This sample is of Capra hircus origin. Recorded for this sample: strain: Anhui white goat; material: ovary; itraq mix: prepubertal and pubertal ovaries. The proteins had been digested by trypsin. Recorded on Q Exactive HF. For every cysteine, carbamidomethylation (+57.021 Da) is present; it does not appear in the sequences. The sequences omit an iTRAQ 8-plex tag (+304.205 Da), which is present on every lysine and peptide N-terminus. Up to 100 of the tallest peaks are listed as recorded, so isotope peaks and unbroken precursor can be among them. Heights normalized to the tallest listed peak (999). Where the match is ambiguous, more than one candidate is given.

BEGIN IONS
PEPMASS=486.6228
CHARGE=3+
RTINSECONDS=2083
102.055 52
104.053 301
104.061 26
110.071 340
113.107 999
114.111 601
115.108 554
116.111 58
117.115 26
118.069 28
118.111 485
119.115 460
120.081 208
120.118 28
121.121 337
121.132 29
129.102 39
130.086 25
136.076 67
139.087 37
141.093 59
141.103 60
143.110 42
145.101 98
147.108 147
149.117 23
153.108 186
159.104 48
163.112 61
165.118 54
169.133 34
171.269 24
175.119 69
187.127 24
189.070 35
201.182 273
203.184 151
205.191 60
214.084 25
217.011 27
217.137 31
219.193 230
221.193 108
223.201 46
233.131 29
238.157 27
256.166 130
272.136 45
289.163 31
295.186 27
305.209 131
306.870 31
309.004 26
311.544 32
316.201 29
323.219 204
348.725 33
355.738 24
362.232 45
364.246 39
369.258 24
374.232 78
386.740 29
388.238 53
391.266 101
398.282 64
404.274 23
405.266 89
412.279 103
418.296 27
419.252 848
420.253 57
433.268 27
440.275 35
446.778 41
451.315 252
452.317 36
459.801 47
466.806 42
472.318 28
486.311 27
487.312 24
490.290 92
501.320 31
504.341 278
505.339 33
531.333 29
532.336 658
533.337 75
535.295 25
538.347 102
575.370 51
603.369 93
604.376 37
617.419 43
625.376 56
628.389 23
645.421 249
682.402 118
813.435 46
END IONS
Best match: NLLMGSSK [99%]
PTMs: only the fixed ones
Molecular formula: C49[13C]14H112N16[15N]2O18S
Theoretical neutral mass: 1456.8533 Da
Error: -4.6 ppm
Share of listed intensity explained: 59%
Bond coverage: 7 of 7
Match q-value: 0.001
Protein's organism: Capra hircus
Residues the ladder does not order: none
Labelled peaks:
451.315	y1
538.347	y2
625.376	y3
682.402	y4
813.435	y5
419.252	b1
532.336	b2
645.421	b3
628.389	b3-NH3
504.341	a2
617.419	a3
104.053	immonium M
305.209	cleaved tag
113.107	tag reporter
114.111	tag reporter
115.108	tag reporter
116.111	tag reporter
117.115	tag reporter
118.111	tag reporter
119.115	tag reporter
120.118	tag reporter
121.121	tag reporter
420.253	b1 M+1
452.317	y1 M+1
533.337	b2 M+1